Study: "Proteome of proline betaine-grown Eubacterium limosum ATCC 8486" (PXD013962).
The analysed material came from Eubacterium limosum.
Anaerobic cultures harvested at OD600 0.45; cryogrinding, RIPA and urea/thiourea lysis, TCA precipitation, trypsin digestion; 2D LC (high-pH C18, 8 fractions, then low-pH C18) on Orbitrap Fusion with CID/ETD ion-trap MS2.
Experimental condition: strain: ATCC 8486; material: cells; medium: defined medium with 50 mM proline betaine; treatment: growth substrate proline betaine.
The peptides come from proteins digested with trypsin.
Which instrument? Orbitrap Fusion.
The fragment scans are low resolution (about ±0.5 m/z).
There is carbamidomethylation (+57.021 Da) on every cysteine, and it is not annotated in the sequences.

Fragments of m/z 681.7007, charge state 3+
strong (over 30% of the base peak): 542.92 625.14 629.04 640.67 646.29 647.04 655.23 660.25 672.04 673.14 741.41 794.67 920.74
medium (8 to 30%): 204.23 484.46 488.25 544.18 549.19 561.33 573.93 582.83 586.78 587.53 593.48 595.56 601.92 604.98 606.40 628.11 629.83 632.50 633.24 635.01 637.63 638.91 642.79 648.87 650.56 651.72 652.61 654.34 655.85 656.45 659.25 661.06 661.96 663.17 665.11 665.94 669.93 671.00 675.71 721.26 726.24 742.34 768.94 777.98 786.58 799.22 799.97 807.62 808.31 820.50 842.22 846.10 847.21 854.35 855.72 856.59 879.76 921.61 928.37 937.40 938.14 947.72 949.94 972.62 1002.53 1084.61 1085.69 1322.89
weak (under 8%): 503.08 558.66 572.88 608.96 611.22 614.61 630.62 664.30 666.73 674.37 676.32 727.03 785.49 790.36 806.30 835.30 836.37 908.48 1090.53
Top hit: VADGIHKPEELISHALEGK [almost certain]
Modifications: none | Monoisotopic mass: 2042.0797 Da | Backbone bonds with an ion: 11 of 18 | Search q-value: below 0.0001 | From protein: Fructose-specific PTS transporter subunit EIIC (B2M23_13045, A0AAC9W3Z9) | Location: 274-292 | Species: Eubacterium limosum | Residues the ladder does not order: G4-I5, P8-E9, E10-L11, H14-E17, G18-K19
Identified fragments:
m/z 204.23: y(2)
m/z 484.46: y(9)++ or y(13)+++
m/z 549.19: y(10)++
m/z 593.48: b(6)
m/z 595.56: b(11)++
m/z 625.14: y(17)+++
m/z 654.34: y(6)
m/z 721.26: b(7)
m/z 726.24: y(13)++
m/z 741.41: y(7)
m/z 742.34: y(7) M+1
m/z 785.49: y(14)-H2O++
m/z 794.67: y(14)++
m/z 836.37: y(8)-H2O
m/z 854.35: y(8)
m/z 879.76: y(16)++
m/z 920.74: b(17)++
m/z 972.62: y(18)++
m/z 1322.89: y(12)